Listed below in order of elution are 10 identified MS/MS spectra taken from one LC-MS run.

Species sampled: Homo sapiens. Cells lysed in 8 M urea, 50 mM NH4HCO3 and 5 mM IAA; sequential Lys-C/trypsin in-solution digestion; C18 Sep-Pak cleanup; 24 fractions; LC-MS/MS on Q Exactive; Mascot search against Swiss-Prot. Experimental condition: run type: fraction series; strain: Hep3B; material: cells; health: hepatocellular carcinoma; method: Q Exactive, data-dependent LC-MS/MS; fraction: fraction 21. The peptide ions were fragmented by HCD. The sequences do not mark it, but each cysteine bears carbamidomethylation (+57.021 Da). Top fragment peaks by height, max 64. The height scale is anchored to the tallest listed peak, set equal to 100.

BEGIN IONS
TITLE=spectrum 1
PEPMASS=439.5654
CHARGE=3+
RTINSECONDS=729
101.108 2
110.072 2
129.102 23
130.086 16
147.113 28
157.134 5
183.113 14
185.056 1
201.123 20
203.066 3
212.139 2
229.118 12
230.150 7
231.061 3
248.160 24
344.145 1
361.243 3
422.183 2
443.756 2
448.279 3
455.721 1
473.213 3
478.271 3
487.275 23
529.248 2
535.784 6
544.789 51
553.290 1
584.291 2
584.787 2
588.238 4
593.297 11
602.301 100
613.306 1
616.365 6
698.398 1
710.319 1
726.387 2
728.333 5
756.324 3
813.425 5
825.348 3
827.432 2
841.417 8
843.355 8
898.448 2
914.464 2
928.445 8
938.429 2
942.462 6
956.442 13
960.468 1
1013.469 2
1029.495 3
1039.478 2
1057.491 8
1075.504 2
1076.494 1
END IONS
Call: LDDSNRPASLTK (prob. 0.99)
Cleavages seen: 9 of 11
Marked peaks:
  101.108 imm(K)
  129.102 y1-18
  130.086 y1-17
  147.113 y1
  185.056 internal-DS-18
  201.123 a2
  203.066 internal-DS
  229.118 b2
  230.150 y2-18
  231.061 internal-DD
  248.160 y2
  344.145 b3
  361.243 y3
  443.756 y8^2
  448.279 y4
  473.213 internal-DSNR
  478.271 y9-18^2
  487.275 y9^2
  535.784 y10-18^2
  544.789 y10^2
  593.297 y11-18^2
  602.301 y11^2
  616.365 y6
  928.445 a9
  938.429 b9-18
  956.442 b9

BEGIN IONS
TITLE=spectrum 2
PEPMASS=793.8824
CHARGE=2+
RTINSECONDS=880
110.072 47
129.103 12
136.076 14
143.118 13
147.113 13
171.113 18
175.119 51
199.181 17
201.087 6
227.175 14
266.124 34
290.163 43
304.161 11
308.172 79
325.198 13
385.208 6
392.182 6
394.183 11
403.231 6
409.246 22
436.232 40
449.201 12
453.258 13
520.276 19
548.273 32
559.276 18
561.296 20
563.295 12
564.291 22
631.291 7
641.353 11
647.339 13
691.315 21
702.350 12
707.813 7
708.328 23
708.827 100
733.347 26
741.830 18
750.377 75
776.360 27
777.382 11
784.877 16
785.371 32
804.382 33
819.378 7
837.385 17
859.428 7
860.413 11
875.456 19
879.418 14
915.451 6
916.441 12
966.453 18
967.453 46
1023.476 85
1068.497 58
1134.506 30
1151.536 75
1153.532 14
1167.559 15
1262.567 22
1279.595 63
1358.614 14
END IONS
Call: GLHQQGSEPSYLDR (prob. 0.99)
Cleavages seen: 9 of 13
Marked peaks:
  110.072 imm(H)
  136.076 imm(Y)
  143.118 a2
  171.113 b2
  175.119 y1
  266.124 internal-HQ
  290.163 b3-18
  308.172 b3
  392.182 internal-YLD
  394.183 internal-HQQ
  403.231 y3
  436.232 b4
  564.291 b5
  631.291 y11-18^2
  691.315 b7-17
  708.827 y12^2
  733.347 y6-17
  750.377 y6
  784.877 precursor-18^2
  785.371 precursor-17^2
  819.378 b8-18
  837.385 b8
  879.418 y7
  966.453 y8
  1023.476 y9
  1134.506 y10-17
  1151.536 y10
  1262.567 y11-17
  1279.595 y11

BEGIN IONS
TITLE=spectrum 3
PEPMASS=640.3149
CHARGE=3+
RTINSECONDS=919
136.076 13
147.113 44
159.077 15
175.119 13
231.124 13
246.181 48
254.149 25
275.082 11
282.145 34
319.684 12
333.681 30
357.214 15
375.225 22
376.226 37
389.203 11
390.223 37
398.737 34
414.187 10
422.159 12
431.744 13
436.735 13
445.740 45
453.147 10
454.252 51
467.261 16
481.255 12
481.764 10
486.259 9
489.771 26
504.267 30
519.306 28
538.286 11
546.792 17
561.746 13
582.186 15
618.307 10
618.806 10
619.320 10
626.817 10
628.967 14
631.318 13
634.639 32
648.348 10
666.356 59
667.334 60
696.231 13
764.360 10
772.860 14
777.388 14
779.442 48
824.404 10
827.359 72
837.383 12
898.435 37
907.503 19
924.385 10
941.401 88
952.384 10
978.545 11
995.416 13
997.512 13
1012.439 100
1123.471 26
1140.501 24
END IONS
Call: TGIKHELQANCYEEVK (prob. 0.99)
Cleavages seen: 12 of 15
Marked peaks:
  136.076 imm(Y)
  147.113 y1
  159.077 b2
  246.181 y2
  254.149 b3-18
  275.082 internal-NC
  333.681 b6^2
  357.214 y3-18
  375.225 y3
  390.223 b7^2
  414.187 y6^2
  422.159 internal-YEE
  445.740 b8-17^2
  453.147 internal-CYE
  454.252 b8^2
  481.255 b9-17^2
  486.259 y4-18
  489.771 b9^2
  504.267 y4
  519.306 b5-18
  538.286 b10-17^2
  546.792 b10^2
  561.746 y9-18^2
  582.186 internal-CYEE
  626.817 b11^2
  634.639 precursor-17^3
  648.348 b6-18
  666.356 b6
  667.334 y5
  772.860 b13^2
  779.442 b7
  824.404 y13^2
  827.359 y6
  837.383 b14^2
  907.503 b8
  924.385 y7-17
  941.401 y7
  978.545 b9
  995.416 y8-17
  1012.439 y8
  1123.471 y9-17
  1140.501 y9

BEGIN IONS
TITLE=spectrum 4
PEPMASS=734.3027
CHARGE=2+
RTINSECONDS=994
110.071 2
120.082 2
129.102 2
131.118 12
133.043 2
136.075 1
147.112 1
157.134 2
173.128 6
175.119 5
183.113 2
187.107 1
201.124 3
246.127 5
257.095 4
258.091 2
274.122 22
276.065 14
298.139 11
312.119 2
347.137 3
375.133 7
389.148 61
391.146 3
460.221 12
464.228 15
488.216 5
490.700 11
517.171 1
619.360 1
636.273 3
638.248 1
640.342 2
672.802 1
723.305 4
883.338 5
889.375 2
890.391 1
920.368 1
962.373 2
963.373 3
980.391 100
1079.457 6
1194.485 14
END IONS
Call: LCDVPCSGDGTMR (prob. 0.99)
Cleavages seen: 8 of 12
Marked peaks:
  133.043 imm(C(cam))
  175.119 y1
  246.127 a2
  258.091 internal-PC
  274.122 b2
  276.065 internal-CD
  375.133 internal-CDV
  389.148 b3
  460.221 a4
  464.228 y4
  488.216 b4
  490.700 y9^2
  517.171 internal-PCSGD
  636.273 y6
  723.305 y7
  883.338 y8
  962.373 y9-18
  963.373 y9-17
  980.391 y9
  1079.457 y10
  1194.485 y11

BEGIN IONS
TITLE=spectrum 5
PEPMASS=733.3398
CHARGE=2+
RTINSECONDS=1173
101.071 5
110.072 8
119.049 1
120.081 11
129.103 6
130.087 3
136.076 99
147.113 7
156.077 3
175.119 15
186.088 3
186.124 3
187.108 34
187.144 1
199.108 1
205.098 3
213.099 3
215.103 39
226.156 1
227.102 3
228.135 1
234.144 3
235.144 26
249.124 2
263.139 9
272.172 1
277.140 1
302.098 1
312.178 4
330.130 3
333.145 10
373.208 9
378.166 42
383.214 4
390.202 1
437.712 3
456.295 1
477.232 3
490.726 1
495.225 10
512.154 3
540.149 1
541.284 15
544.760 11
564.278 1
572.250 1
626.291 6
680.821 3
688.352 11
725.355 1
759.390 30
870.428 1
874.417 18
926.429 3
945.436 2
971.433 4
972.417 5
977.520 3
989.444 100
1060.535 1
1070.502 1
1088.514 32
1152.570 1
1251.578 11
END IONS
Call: DVYVN(+0.98)DAFGTAHR (prob. 0.99)
Cleavages seen: 10 of 12
Marked peaks:
  110.072 imm(H)
  120.081 imm(F)
  136.076 imm(Y)
  175.119 y1
  187.108 a2
  205.098 internal-FG
  215.103 b2
  235.144 internal-VY-28
  263.139 internal-VY
  302.098 internal-N(+0.98)DA
  312.178 y2
  330.130 internal-VN(+0.98)D
  378.166 b3
  383.214 y3
  437.712 y8^2
  477.232 b4
  495.225 y9^2
  541.284 y5
  544.760 y10^2
  626.291 y11^2
  688.352 y6
  759.390 y7
  874.417 y8
  971.433 y9-18
  972.417 y9-17
  989.444 y9
  1070.502 y10-18
  1088.514 y10
  1251.578 y11

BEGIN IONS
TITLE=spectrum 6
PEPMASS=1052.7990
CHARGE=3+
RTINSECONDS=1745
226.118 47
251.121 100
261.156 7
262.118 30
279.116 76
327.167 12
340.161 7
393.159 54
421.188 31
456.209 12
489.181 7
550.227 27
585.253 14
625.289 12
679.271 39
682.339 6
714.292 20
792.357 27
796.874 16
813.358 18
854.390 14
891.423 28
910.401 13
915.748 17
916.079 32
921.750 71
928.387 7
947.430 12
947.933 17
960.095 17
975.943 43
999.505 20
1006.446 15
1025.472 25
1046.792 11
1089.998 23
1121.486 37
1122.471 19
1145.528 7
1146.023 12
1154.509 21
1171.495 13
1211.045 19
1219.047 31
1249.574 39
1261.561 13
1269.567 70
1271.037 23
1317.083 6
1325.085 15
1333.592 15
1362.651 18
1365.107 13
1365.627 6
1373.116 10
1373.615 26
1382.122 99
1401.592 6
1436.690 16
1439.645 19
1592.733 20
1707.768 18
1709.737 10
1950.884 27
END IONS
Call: MFNPQTEEEVGWDTEIKDDVIEECNK as its M+1 isotope (prob. 0.90)
Cleavages seen: 22 of 25
Marked peaks:
  226.118 internal-PQ
  251.121 a2
  261.156 y2
  262.118 internal-FN
  279.116 b2
  327.167 internal-PQT
  340.161 internal-NPQ
  393.159 b3
  421.188 y3
  456.209 internal-PQTE
  489.181 internal-TEEE
  550.227 y4
  585.253 internal-PQTEE
  625.289 y10^2
  679.271 y5
  714.292 internal-PQTEEE
  792.357 y6
  796.874 y13^2
  854.390 y14^2
  891.423 y7
  921.750 y23^3
  947.430 y15^2
  947.933 y15^2 M+1
  975.943 y16^2
  1006.446 y8
  1025.472 y17^2
  1046.792 precursor-17^3
  1089.998 y18^2
  1121.486 y9
  1145.528 y19-18^2
  1146.023 y19-17^2
  1154.509 y19^2
  1219.047 y20^2
  1249.574 y10
  1269.567 y21^2
  1325.085 y22-17^2
  1333.592 y22^2
  1362.651 y11
  1373.116 y23-18^2
  1373.615 y23-17^2
  1382.122 y23^2
  1592.733 y13
  1707.768 y14
  1950.884 y16

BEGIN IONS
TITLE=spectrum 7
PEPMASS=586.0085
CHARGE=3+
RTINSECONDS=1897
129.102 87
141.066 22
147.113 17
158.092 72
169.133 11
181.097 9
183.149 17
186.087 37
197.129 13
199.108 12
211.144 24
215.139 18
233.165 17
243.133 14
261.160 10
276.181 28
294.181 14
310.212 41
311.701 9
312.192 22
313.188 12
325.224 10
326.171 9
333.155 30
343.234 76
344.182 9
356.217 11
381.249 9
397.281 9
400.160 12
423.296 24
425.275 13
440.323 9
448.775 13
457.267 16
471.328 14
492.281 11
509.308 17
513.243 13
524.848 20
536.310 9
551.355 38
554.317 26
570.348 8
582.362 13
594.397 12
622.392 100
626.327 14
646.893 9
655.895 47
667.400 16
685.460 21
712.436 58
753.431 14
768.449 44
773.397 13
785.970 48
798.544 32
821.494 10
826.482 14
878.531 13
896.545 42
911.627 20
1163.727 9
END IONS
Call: NAFLFDHLLTLKPVK (prob. 0.99)
Cleavages seen: 12 of 14
Marked peaks:
  129.102 y1-18
  147.113 y1
  158.092 a2
  186.087 b2
  325.224 y3-18
  333.155 b3
  343.234 y3
  400.160 internal-FDH
  471.328 y4
  513.243 internal-LFDH
  524.848 y9^2
  582.362 y10^2
  646.893 y11-18^2
  655.895 y11^2
  685.460 y6
  712.436 y12^2
  785.970 y13^2
  798.544 y7
  821.494 y14^2
  911.627 y8

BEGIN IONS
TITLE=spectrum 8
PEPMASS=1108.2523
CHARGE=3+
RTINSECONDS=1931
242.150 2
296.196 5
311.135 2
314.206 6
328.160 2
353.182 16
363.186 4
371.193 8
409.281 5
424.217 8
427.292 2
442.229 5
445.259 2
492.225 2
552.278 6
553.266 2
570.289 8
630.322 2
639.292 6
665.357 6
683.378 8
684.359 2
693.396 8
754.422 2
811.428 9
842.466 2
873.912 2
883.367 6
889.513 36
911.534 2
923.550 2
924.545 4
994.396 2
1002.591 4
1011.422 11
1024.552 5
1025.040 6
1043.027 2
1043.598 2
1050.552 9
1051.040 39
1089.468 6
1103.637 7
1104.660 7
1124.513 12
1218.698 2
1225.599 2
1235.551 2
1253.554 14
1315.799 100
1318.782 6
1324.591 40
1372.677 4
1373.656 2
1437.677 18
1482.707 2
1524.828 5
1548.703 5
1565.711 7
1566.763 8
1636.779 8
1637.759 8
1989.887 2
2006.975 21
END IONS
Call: (+43.01)-LHKNNALKVVRELQAQIAELQEDFESEK (prob. 0.90)
Cleavages seen: 12 of 27
Marked peaks:
  328.160 internal-QAQ
  353.182 internal-ELQ-18
  363.186 y3
  371.193 internal-ELQ
  442.229 internal-ELQA
  492.225 y4
  639.292 y5
  873.912 y15-18^2
  883.367 y7
  994.396 y8-17
  1011.422 y8
  1043.598 b9-18
  1124.513 y9
  1235.551 y10-18
  1253.554 y10
  1324.591 y11
  1437.677 y12
  1548.703 y13-17
  1565.711 y13
  1636.779 y14
  2006.975 y17

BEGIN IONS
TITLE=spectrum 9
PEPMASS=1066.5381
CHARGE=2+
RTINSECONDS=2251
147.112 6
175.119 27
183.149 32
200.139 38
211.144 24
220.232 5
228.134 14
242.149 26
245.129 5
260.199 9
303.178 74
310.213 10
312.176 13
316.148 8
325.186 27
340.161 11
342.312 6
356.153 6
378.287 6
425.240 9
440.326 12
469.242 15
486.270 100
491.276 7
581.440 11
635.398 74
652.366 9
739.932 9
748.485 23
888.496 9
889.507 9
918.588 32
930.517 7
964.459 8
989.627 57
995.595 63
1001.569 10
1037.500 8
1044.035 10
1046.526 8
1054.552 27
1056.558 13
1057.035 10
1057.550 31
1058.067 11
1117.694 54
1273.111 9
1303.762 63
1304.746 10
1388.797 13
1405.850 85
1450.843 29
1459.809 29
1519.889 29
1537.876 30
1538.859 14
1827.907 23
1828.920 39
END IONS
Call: VDGCYSFWQAGLLPLLHR (prob. 0.99)
Cleavages seen: 10 of 17
Marked peaks:
  175.119 y1
  242.149 internal-AGL
  312.176 y2
  635.398 y5
  748.485 y6
  918.588 y8
  989.627 y9
  1057.550 precursor-18^2
  1117.694 y10
  1303.762 y11
  1450.843 y12
  1537.876 y13
Probably mixed in: NLPLVDNICAYANSYHSYVIGFVVPNQK (3+), giving y1 147.112, b2 228.134, b3 325.186, y4 486.270, b6 652.366, y8 888.496

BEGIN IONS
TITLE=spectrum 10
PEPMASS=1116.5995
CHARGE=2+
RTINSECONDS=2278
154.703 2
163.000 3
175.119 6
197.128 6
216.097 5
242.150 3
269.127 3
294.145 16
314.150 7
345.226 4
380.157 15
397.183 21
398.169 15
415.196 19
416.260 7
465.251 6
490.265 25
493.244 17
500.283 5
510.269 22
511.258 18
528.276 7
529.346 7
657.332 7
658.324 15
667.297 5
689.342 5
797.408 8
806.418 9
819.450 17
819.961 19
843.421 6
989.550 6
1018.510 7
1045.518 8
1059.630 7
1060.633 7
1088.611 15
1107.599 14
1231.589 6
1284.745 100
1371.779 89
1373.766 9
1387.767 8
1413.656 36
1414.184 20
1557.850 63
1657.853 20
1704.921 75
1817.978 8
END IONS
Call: QANTIFWSPQGQFVVLAGLR (prob. 0.99)
Cleavages seen: 12 of 19
Marked peaks:
  175.119 y1
  216.097 internal-NT
  242.150 internal-LAG
  314.150 b3
  345.226 y3
  397.183 b4-18
  398.169 b4-17
  415.196 b4
  416.260 y4
  500.283 a5
  510.269 b5-18
  511.258 b5-17
  528.276 b5
  529.346 y5
  657.332 b6-18
  658.324 b6-17
  843.421 b7-18
  1045.518 b9
  1059.630 y10
  1060.633 y10 M+1
  1107.599 precursor-18^2
  1284.745 y12
  1371.779 y13
  1557.850 y14
  1704.921 y15
  1817.978 y16